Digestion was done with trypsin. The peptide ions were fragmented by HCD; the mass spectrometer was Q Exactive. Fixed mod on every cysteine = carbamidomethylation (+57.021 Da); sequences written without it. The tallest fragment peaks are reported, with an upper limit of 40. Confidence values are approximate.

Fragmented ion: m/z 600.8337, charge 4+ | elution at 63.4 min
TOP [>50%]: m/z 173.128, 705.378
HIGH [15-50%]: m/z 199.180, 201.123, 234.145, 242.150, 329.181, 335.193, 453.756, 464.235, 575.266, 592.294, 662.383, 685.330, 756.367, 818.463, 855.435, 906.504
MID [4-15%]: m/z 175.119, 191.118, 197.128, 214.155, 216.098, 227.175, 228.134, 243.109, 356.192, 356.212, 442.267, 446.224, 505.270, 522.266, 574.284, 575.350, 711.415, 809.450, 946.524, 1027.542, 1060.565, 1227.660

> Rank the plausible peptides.
#1 TVQIVKDVESQINQILQETSK | 0.99

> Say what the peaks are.
234.145,y2
335.193,y3
464.235,y4
592.294,y5
705.378,y6
818.463,y7
946.524,y8
1060.565,y9
201.123,b2
329.181,b3
442.267,b4
1227.660,b11
446.224,y4-H2O
574.284,y5-H2O
575.266,y5-NH3
173.128,a2
199.180,int(IL-CO)
214.155,int(QI-CO)
216.098,int(SQ)
227.175,int(IL)
228.134,int(VQ)
242.150,int(QI)
243.109,int(NQ)
356.192,int(QIN)

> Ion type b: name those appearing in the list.
b2, b3, b4 and b11.

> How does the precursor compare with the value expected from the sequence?
Calculated m/z 600.8300 implies an error of +6.2 ppm.

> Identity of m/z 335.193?
mz=335.193; ion=y3; description=the last 3 residues (TSK), charge 1+